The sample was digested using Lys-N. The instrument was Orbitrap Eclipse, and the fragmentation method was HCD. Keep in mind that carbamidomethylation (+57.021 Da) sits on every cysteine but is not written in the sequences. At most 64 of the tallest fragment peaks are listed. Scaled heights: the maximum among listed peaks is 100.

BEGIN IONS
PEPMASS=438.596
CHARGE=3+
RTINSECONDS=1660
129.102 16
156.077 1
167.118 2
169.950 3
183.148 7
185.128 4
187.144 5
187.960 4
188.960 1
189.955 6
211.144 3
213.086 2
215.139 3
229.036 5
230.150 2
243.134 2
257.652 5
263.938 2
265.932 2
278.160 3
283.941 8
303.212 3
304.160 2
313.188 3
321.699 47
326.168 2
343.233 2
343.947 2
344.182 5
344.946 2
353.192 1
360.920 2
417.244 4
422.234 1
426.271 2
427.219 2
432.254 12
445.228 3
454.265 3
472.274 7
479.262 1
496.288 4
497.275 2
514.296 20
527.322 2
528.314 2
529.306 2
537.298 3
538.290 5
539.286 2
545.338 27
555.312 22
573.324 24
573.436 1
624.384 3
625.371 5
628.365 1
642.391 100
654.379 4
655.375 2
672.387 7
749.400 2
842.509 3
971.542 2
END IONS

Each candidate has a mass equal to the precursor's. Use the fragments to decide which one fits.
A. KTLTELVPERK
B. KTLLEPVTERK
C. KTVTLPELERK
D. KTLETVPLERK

D, i.e. KTLETVPLERK. Matched b and y ions per candidate: 7 for A, 5 for B, 4 for C and 12 for D.

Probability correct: 99%
Marked peaks:
mz,ion
129.10,y1-H2O
183.15,int PL-CO
187.14,int TL-CO
211.14,int PL
215.14,int TL
230.15,b2
243.13,int LE
278.16,b5-H2O++
303.21,y2
313.19,y5-NH3++
321.70,y5++
326.17,int TLE-H2O
343.23,b3
344.18,int TLE
427.22,int ETVP
432.25,y3
445.23,int TLET
454.27,b4-H2O
472.27,b4
496.29,int PLER
527.32,y4-H2O
528.31,y4-NH3
545.34,y4
555.31,b5-H2O
573.32,b5
624.38,y5-H2O
625.37,y5-NH3
642.39,y5
654.38,b6-H2O
672.39,b6
842.51,y7
971.54,y8